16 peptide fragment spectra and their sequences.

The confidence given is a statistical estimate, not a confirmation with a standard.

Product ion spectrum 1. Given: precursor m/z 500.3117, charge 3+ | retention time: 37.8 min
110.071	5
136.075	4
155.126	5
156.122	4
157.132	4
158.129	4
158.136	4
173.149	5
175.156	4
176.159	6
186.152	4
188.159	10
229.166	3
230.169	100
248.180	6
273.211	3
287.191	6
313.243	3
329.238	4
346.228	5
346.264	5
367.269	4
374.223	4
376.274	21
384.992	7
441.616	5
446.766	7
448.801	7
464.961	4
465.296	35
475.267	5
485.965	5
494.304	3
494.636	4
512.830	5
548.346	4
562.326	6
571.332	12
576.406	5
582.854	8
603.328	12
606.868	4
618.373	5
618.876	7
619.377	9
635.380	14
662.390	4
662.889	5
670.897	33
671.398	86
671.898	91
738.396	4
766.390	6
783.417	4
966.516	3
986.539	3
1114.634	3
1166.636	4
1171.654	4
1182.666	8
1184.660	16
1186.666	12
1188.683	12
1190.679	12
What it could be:
#1 (tmt)-GSTQYK(tmt)K(tmt) | good
Peak identities: 230.169 is tag ion, 376.274 is y1, 603.328 is b4, 448.801 is y3^2, 287.191 is b1, 766.390 is b5, 562.326 is b6^2, 475.267 is b3, 346.228 is a2, 512.830 is y4^2, 494.636 is p-NH3^3, 136.075 is imm(Y), 374.223 is b2, 738.396 is a5, 606.868 is y6^2, 367.269 is y2^2, 494.304 is p-H2O^3

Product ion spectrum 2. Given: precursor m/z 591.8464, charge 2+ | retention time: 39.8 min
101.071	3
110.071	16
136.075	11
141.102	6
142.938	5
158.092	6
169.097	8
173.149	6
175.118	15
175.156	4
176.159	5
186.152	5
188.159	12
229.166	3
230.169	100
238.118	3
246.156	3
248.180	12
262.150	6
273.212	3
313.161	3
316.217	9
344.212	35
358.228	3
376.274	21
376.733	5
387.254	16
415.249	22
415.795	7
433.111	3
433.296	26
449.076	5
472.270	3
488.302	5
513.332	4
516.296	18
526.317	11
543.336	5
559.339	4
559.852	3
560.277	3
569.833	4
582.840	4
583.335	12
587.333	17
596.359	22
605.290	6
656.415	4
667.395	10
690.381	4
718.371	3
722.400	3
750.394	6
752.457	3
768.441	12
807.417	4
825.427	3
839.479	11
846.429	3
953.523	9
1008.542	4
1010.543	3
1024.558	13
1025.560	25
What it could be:
#1 (tmt)-NATAYGK(tmt) | firm
Peak identities: 230.169 is tag ion, 344.212 is b1, 433.296 is y2, 415.249 is b2, 596.359 is y3, 376.274 is y1, 516.296 is b3, 587.333 is b4, 387.254 is a2, 583.335 is p-NH3^2, 768.441 is y5, 136.075 is imm(Y), 839.479 is y6, 667.395 is y4, 316.217 is a1, 750.394 is b5, 488.302 is a3, 559.339 is a4, 807.417 is b6, 582.840 is p-H2O^2, 722.400 is a5

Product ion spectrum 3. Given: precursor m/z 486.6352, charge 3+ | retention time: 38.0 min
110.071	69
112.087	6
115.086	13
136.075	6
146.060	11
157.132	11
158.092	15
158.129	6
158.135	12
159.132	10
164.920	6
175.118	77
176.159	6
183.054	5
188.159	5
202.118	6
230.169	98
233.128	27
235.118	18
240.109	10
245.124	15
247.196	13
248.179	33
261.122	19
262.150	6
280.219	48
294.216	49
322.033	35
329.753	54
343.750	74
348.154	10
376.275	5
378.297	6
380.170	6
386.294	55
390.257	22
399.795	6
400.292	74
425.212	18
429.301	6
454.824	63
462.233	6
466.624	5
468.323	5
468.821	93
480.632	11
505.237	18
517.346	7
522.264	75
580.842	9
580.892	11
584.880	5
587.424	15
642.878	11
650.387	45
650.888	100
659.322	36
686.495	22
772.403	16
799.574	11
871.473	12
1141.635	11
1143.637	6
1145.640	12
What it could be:
#1 (tmt)-K(tmt)VIHPYSR | firm
Peak identities: 230.169 is tag ion, 468.821 is b4^2, 175.118 is y1, 522.264 is y4, 343.750 is b2^2, 400.292 is b3^2, 110.071 is imm(H), 294.216 is b1^2, 659.322 is y5, 233.128 is int PY-CO, 686.495 is b2, 261.122 is int PY, 505.237 is y4-NH3, 235.118 is int HP, 425.212 is y3, 772.403 is y6, 245.124 is y2-NH3, 158.092 is y1-NH3, 587.424 is b1, 871.473 is y7, 799.574 is b3, 480.632 is p-H2O^3, 348.154 is int PYS, 517.346 is b5^2, 262.150 is y2, 136.075 is imm(Y), 112.087 is imm(R-NH3)

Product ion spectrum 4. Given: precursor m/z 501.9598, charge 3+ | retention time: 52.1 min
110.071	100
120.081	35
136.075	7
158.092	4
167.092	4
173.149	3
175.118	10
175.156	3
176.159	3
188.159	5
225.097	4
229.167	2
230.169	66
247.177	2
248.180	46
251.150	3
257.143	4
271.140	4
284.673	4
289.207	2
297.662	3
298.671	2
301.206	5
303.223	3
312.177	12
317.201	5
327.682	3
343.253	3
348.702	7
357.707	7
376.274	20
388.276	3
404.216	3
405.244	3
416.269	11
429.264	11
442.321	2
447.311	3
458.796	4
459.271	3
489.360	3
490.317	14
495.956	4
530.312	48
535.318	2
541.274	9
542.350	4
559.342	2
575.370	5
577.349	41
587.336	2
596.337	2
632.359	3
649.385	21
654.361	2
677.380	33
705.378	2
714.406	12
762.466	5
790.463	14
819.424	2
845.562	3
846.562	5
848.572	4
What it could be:
#1 (tmt)-SVNFLHSNK(tmt) | firm
Peak identities: 110.071 is imm(H), 230.169 is tag ion, 530.312 is b3, 577.349 is y3, 120.081 is imm(F), 677.380 is b4, 649.385 is a4, 376.274 is y1, 490.317 is y2, 790.463 is b5, 714.406 is y4, 416.269 is b2, 348.702 is y4-H2O^2, 357.707 is y4^2, 762.466 is a5, 317.201 is b1, 225.097 is int HS, 495.956 is p-H2O^3, 405.244 is y5-H2O^2, 388.276 is a2, 251.150 is int LH, 559.342 is y3-H2O, 289.207 is a1

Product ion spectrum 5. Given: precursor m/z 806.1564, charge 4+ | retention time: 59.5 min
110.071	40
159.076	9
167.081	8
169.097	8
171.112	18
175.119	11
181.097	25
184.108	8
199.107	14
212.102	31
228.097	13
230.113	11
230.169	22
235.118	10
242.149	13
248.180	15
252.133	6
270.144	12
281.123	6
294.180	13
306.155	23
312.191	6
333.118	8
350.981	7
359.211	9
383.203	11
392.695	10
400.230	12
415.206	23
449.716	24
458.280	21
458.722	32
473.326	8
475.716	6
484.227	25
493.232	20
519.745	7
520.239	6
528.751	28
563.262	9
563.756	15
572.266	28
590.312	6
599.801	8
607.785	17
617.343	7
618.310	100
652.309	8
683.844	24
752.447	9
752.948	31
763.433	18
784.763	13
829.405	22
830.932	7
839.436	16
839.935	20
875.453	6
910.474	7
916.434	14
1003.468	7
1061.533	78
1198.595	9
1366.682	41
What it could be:
#1 (tmt)-EVC(cam)PNSSASAAVAAPTLPAHPSTFTQPQR | good
Peak identities: 618.310 is b3, 1061.533 is y9, 1366.682 is y12, 110.071 is imm(H), 212.102 is int PN, 181.097 is int PT-H2O, 683.844 is y12^2, 306.155 is int PAH, 230.169 is tag ion, 829.405 is b5, 458.280 is b2, 839.935 is y15^2 M+1, 171.112 is int AV, 839.436 is y15^2, 199.107 is int PT, 916.434 is b6, 242.149 is int AAV, 294.180 is int PTL-H2O, 270.144 is int APT, 400.230 is y3, 230.113 is int TQ, 175.119 is y1, 383.203 is y3-NH3, 235.118 is int HP, 359.211 is b1, 1198.595 is y10, 159.076 is int SA, 169.097 is int AP, 184.108 is int PN-CO, 599.801 is y10^2, 910.474 is y17^2, 617.343 is int PTLPAH, 1003.468 is b7, 252.133 is int APT-H2O, 312.191 is int PTL, 590.312 is a3

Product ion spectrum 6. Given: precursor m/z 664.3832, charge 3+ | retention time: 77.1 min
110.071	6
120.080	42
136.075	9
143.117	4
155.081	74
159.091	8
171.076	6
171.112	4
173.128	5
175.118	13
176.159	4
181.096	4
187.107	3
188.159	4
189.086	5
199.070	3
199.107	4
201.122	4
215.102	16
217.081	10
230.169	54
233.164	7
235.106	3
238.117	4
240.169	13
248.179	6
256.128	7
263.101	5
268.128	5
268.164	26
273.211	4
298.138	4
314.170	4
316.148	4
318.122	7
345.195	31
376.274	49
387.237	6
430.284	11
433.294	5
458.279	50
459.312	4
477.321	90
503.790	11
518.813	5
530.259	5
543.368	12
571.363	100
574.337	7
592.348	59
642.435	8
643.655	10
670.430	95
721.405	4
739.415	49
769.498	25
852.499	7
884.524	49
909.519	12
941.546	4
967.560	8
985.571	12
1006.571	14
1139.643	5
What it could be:
#1 (tmt)-DLLVVDTPGLFDTK(tmt) | firm
Peak identities: 571.363 is b3, 670.430 is b4, 477.321 is y2, 155.081 is int PG, 592.348 is y3, 230.169 is tag ion, 458.279 is b2, 884.524 is b6, 739.415 is y4, 376.274 is y1, 120.080 is imm(F), 345.195 is b1, 268.164 is int PGL, 769.498 is b5, 215.102 is int VD, 1006.571 is y7, 909.519 is y6, 985.571 is b7, 543.368 is a3, 430.284 is a2, 503.790 is y7^2, 217.081 is int DT, 642.435 is a4, 967.560 is b7-H2O, 574.337 is y3-H2O, 256.128 is int TPG, 852.499 is y5, 189.086 is int DT-CO, 530.259 is int PGLFD, 1139.643 is b9, 263.101 is int FD, 298.138 is int VDT-H2O, 238.117 is int TPG-H2O, 721.405 is y4-H2O, 314.170 is int VVD, 143.117 is int GL-CO, 459.312 is y2-H2O, 181.096 is int TP-H2O, 171.112 is int GL, 199.107 is int TP, 316.148 is int VDT, 235.106 is int FD-CO, 199.070 is int DT-H2O, 187.107 is int VD-CO

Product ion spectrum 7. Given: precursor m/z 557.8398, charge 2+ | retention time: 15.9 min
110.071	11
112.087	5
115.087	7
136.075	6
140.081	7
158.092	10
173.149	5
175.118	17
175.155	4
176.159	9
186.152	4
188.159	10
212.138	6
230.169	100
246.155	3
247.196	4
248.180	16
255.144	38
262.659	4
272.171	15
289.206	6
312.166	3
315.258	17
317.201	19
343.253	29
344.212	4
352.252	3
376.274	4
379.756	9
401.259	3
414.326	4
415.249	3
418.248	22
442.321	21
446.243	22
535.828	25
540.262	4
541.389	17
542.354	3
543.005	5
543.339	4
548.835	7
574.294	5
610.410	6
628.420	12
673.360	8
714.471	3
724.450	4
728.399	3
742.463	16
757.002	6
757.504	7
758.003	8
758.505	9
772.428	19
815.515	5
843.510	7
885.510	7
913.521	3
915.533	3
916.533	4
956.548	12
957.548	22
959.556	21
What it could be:
#1 (tmt)-IVVSNTPR | firm
Peak identities: 230.169 is tag ion, 255.144 is y2-NH3, 343.253 is b1, 442.321 is b2, 772.428 is y7, 315.258 is a1, 175.118 is y1, 541.389 is b3, 742.463 is b5, 272.171 is y2, 628.420 is b4, 158.092 is y1-NH3, 673.360 is y6, 548.835 is p-H2O^2, 843.510 is b6, 610.410 is b4-H2O, 112.087 is imm(R-NH3), 574.294 is y5, 815.515 is a6, 724.450 is b5-H2O, 414.326 is a2, 714.471 is a5

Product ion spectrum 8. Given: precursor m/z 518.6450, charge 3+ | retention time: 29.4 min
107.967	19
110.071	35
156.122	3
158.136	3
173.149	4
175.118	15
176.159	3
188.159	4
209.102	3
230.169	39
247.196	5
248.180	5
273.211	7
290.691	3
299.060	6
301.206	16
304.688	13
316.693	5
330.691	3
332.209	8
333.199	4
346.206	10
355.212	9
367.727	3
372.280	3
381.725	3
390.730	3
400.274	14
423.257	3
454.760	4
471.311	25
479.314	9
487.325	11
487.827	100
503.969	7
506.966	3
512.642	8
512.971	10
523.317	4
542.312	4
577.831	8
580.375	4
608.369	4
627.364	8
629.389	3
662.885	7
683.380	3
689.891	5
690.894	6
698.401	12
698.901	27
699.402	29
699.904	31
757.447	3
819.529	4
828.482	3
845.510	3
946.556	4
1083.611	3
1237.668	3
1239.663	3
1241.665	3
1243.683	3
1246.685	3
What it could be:
#1 (tmt)-AVAHTAQNK(tmt)R | firm
Peak identities: 230.169 is tag ion, 110.071 is imm(H), 471.311 is b3, 301.206 is b1, 175.118 is y1, 400.274 is b2, 304.688 is b4^2, 512.971 is p-NH3^3, 346.206 is b5-H2O^2, 355.212 is b5^2, 627.364 is y9^2, 577.831 is y8^2, 512.642 is p-H2O^3, 273.211 is a1, 608.369 is b4, 946.556 is y6, 580.375 is a4, 454.760 is b7^2, 542.312 is y7^2, 390.730 is b6^2, 629.389 is y3-NH3, 372.280 is a2, 828.482 is y5-NH3, 381.725 is b6-H2O^2, 423.257 is y5^2, 845.510 is y5, 1083.611 is y7, 757.447 is y4-NH3

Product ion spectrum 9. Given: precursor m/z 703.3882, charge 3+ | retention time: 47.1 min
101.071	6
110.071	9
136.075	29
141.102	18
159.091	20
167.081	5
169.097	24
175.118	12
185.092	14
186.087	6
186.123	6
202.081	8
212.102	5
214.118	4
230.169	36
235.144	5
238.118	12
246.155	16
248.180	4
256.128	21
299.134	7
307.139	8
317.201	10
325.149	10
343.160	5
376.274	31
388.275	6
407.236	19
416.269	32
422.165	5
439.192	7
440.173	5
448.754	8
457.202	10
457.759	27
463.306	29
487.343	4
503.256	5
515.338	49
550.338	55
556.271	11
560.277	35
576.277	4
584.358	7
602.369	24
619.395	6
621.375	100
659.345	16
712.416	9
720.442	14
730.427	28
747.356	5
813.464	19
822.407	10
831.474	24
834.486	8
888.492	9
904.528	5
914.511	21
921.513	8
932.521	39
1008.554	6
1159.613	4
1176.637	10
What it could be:
#1 (tmt)-SVVSQTTPASSNVASSK(tmt) | firm
Peak identities: 621.375 is y4, 550.338 is y3, 515.338 is b3, 932.521 is b7, 230.169 is tag ion, 416.269 is b2, 376.274 is y1, 463.306 is y2, 730.427 is b5, 602.369 is b4, 169.097 is int PA, 831.474 is b6, 256.128 is int PAS, 914.511 is b7-H2O, 813.464 is b6-H2O, 141.102 is int PA-CO, 720.442 is y5, 238.118 is int PAS-H2O, 556.271 is int PASSNV, 1176.637 is y10, 317.201 is b1, 457.202 is int PASSN, 712.416 is b5-H2O, 202.081 is int SN, 834.486 is y6, 921.513 is y7, 584.358 is b4-H2O, 186.123 is int NV-CO, 101.071 is imm(Q), 1008.554 is y8, 388.275 is a2, 904.528 is a7, 343.160 is int PASS, 487.343 is a3, 214.118 is int NV, 1159.613 is y10-NH3

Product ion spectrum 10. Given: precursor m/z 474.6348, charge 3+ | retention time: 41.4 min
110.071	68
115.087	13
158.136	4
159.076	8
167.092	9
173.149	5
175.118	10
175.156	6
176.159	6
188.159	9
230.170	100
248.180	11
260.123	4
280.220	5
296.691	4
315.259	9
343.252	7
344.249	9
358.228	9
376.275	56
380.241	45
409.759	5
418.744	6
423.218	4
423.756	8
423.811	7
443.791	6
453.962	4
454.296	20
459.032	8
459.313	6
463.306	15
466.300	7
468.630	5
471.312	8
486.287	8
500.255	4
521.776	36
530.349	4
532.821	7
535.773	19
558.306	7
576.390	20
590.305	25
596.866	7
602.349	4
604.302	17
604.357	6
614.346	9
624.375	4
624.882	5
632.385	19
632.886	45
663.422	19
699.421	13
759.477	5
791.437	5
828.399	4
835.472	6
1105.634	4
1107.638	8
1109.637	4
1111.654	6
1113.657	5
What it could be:
#1 (tmt)-K(tmt)GDSLSK(tmt) | firm
Peak identities: 230.170 is tag ion, 376.275 is y1, 380.241 is b3^2, 576.390 is y3, 663.422 is y4, 463.306 is y2, 423.756 is b4^2, 835.472 is y6, 468.630 is p-H2O^3, 759.477 is b3

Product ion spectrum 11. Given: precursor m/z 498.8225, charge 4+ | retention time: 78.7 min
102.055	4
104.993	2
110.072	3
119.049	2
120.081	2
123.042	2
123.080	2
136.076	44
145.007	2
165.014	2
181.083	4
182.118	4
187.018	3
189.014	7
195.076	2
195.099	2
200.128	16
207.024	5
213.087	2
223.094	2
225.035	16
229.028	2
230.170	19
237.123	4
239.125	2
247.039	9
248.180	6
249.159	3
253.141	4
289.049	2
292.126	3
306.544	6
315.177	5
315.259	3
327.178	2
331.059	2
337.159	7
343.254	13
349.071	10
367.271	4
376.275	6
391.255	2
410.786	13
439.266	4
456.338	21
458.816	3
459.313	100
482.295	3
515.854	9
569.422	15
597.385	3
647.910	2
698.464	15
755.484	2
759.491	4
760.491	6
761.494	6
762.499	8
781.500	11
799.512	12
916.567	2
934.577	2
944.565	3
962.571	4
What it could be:
#1 (tmt)-LLLETYLPSK(tmt)K(tmt) | firm
Peak identities: 459.313 is y4^2, 136.076 is imm(Y), 456.338 is b2, 230.170 is tag ion, 698.464 is b4, 569.422 is b3, 343.254 is b1, 410.786 is y3^2, 799.512 is b5, 781.500 is b5-H2O, 515.854 is y5^2, 376.275 is y1, 306.544 is y4^3, 962.571 is b6, 102.055 is imm(E), 367.271 is y2^2, 315.259 is a1, 944.565 is b6-H2O, 597.385 is y6^2, 647.910 is y7^2, 934.577 is a6

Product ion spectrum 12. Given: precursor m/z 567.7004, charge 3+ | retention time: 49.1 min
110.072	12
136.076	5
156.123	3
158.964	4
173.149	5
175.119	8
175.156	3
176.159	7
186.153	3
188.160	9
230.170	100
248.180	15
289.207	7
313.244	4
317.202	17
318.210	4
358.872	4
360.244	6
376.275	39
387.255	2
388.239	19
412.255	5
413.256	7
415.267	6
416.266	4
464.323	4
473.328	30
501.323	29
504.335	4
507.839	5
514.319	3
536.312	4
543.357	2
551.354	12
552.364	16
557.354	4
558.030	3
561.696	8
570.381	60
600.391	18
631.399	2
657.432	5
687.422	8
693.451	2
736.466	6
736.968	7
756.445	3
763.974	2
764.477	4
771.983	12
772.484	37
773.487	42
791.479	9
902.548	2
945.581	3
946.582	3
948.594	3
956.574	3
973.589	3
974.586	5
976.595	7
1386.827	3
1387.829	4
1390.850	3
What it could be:
#1 (tmt)-SALVSSK(tmt)PPK(tmt) | firm
Peak identities: 230.170 is tag ion, 570.381 is y3, 376.275 is y1, 473.328 is y2, 501.323 is b3, 388.239 is b2, 600.391 is b4, 317.202 is b1, 551.354 is y6^2, 687.422 is b5, 561.696 is p-H2O^3, 289.207 is a1, 360.244 is a2, 507.839 is y5^2, 657.432 is y8^2, 464.323 is y4^2, 557.354 is b7-H2O^2, 756.445 is b6-H2O, 631.399 is int VSSK(tmt)

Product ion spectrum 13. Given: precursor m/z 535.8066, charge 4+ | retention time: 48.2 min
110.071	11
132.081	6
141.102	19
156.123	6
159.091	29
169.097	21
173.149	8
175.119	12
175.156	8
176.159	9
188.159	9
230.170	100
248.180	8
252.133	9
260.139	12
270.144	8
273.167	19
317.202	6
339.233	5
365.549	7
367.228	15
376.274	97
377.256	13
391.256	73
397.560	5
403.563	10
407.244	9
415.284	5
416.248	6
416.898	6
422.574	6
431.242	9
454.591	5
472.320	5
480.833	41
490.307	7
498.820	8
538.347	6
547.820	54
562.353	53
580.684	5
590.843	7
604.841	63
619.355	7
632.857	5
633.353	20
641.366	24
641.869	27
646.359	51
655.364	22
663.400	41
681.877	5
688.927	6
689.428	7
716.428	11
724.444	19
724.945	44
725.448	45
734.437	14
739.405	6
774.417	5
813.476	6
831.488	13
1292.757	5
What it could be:
#1 (tmt)-HGK(tmt)PTDNTPATWK(tmt) | firm
Peak identities: 230.170 is tag ion, 376.274 is y1, 391.256 is b3^2, 604.841 is b7^2, 547.820 is b6^2, 562.353 is y2, 646.359 is b8-H2O^2, 663.400 is y3, 159.091 is imm(W), 655.364 is b8^2, 169.097 is int PA, 273.167 is y2-NH3^2, 141.102 is int PA-CO, 367.228 is b1, 734.437 is y4, 831.488 is y5, 716.428 is y4-H2O, 110.071 is imm(H), 403.563 is b7^3, 252.133 is int TPA-H2O, 407.244 is y5-H2O^2, 270.144 is int TPA, 365.549 is b6^3, 490.307 is b5^2, 416.248 is y5^2, 813.476 is y5-H2O, 739.405 is b10^2, 339.233 is a1, 415.284 is int GK(tmt)

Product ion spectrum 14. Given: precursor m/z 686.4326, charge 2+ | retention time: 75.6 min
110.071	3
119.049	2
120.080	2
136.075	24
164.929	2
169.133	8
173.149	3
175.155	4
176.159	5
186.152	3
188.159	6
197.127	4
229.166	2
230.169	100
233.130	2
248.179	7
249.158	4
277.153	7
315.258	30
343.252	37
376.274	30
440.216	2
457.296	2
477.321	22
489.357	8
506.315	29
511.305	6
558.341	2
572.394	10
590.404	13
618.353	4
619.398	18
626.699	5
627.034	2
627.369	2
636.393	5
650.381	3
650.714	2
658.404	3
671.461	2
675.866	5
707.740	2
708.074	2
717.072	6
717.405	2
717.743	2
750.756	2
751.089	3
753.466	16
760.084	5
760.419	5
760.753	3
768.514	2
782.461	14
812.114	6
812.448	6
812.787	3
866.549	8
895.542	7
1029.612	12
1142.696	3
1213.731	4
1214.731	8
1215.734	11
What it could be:
#1 (tmt)-IYLYLTK(tmt) | firm
Peak identities: 230.169 is tag ion, 343.252 is b1, 315.258 is a1, 376.274 is y1, 506.315 is b2, 136.075 is imm(Y), 477.321 is y2, 619.398 is b3, 753.466 is y4, 782.461 is b4, 590.404 is y3, 1029.612 is y6, 572.394 is y3-H2O, 866.549 is y5, 895.542 is b5, 277.153 is int YL, 249.158 is int YL-CO, 440.216 is int YLY

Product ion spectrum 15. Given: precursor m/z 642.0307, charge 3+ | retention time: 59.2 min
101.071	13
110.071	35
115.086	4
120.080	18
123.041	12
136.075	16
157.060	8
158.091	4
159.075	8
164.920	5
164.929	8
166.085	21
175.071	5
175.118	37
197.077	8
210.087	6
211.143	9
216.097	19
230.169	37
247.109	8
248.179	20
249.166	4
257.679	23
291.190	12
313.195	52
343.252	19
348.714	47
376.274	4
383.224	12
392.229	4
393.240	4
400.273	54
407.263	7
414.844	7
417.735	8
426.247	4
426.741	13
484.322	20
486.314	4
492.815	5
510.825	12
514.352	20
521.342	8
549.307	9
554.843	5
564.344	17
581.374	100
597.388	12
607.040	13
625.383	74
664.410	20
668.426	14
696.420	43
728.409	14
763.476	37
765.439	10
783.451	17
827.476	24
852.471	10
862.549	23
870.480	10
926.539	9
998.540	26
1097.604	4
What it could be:
#1 (tmt)-LGPQASSQVVM(ox)PPLVR | firm
Peak identities: 581.374 is y5, 625.383 is b4, 400.273 is b2, 696.420 is b5, 175.118 is y1, 763.476 is y7-CH4SO, 230.169 is tag ion, 998.540 is b8, 827.476 is y7, 862.549 is y8-CH4SO, 484.322 is y4, 664.410 is y6-CH4SO, 343.252 is b1, 216.097 is int SQ, 783.451 is b6, 564.344 is y5-NH3, 668.426 is a5, 728.409 is y6, 101.071 is imm(Q), 291.190 is y5^2, 597.388 is a4, 870.480 is b7, 852.471 is b7-H2O, 765.439 is b6-H2O, 211.143 is int PL, 926.539 is y8, 247.109 is int VM(ox), 157.060 is int SS-H2O, 159.075 is int AS, 407.263 is int PPLV, 175.071 is int SS, 158.091 is y1-NH3, 1097.604 is b9

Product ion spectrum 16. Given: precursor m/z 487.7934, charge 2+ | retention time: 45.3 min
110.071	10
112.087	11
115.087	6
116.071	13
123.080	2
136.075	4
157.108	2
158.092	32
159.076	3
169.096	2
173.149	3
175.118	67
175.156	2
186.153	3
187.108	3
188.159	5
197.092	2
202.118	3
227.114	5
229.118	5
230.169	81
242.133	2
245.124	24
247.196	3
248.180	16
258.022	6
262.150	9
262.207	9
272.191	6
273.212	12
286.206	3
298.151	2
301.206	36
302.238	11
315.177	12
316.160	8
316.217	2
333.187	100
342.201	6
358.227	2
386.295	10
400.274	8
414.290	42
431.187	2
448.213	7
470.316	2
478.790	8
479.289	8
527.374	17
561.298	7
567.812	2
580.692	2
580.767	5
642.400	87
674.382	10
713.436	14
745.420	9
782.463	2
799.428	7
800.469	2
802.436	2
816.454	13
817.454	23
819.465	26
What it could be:
#1 (tmt)-AILDASR | firm
Peak identities: 333.187 is y3, 642.400 is b4, 230.169 is tag ion, 175.118 is y1, 414.290 is b2, 301.206 is b1, 158.092 is y1-NH3, 245.124 is y2-NH3, 527.374 is b3, 713.436 is b5, 273.212 is a1, 315.177 is y3-H2O, 112.087 is imm(R-NH3), 386.295 is a2, 674.382 is y6, 262.150 is y2, 479.289 is p-H2O^2 M+1, 478.790 is p-H2O^2, 316.160 is y3-NH3, 448.213 is y4, 561.298 is y5, 342.201 is int ILD, 229.118 is int LD, 159.076 is int AS, 431.187 is y4-NH3, 800.469 is b6, 782.463 is b6-H2O, 157.108 is y1-H2O

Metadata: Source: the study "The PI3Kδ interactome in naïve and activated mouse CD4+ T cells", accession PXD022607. The origin of the sample is Mus musculus. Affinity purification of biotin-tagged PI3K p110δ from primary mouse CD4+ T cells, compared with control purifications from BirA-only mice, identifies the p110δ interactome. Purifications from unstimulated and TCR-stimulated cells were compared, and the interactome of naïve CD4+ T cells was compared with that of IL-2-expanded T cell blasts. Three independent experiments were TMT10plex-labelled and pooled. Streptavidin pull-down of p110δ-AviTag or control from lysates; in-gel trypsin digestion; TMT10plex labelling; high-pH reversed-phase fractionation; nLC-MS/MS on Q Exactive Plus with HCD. Proteins were digested with trypsin. Mass spectrometer: Q Exactive Plus. Fragmentation method: HCD.